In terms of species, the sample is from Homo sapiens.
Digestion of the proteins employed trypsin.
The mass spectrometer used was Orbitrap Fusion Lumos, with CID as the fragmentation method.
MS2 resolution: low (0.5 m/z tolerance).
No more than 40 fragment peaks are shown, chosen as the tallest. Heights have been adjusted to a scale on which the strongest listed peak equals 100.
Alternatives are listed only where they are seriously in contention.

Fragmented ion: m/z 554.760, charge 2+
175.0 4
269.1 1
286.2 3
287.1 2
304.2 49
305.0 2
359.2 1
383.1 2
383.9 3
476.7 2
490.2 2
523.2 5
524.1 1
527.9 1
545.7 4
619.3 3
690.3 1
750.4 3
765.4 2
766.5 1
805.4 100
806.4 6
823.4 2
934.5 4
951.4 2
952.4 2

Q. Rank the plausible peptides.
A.
* [+229.1629]-EMEADER: secure, 99%

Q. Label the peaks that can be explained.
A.
175.0,y1
304.2,y2
750.4,y6
359.2,b1
805.4,b5
934.5,b6
286.2,y2-H2O
545.7,parent-H2O²⁺
806.4,b5+i

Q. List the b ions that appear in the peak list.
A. b1, b5 and b6.

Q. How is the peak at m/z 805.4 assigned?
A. The ion at m/z 805.4 is b5, corresponding to the first 5 residues (EMEAD), charge 1+.